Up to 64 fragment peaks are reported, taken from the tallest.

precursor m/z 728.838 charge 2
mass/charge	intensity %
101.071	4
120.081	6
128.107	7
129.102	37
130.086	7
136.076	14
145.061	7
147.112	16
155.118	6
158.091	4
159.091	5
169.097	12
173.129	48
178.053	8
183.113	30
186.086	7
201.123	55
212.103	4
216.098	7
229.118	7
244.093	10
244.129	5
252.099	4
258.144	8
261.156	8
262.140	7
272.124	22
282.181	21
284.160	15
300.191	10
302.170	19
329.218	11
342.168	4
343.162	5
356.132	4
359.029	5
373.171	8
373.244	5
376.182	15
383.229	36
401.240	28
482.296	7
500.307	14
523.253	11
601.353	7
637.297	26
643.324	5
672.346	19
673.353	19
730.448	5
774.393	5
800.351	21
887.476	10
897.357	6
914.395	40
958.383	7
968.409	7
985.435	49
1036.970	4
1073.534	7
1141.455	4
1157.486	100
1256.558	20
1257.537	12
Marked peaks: 147.11 [y1 +K] | 262.14 [y2 +D] | 376.18 [y3 +N] | 523.25 [y4 +F] | 637.30 [y5 +N] | 800.35 [y6 +Y] | 914.40 [y7 +N] | 985.44 [y8 +A] | 1157.49 [y9 +D[Carbamidomethyl]] | 1256.56 [y10 +V] | 201.12 [b2 +VT] | 300.19 [b3 +V] | 129.10 [y1-H2O] | 130.09 [y1-NH3] | 244.13 [y2-H2O] | 968.41 [y8-NH3] | 183.11 [b2-H2O] | 282.18 [b3-H2O] | 173.13 [a2] | 158.09 [int AN-CO] | 186.09 [int AN] | 216.10 [int D[Carbamidomethyl]A-CO] | 244.09 [int D[Carbamidomethyl]A] | 272.12 [int VD[Carbamidomethyl]] | 343.16 [int VD[Carbamidomethyl]A] | 373.17 [int TVD[Carbamidomethyl]] | 120.08 [imm. F] | 136.08 [imm. Y]
Top hit: VTVD[Carbamidomethyl]ANYNFNDK - 90%
Chemical formula: C63H93N17O23
Monoisotopic mass: 1455.6630 Da
Bonds covered: 10 of 11
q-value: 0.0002

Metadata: Organism of origin: Flavobacterium johnsoniae. The protease here was trypsin. Mass spectrometer: Q Exactive Plus. Note that fragments of known charge are reported as if singly charged.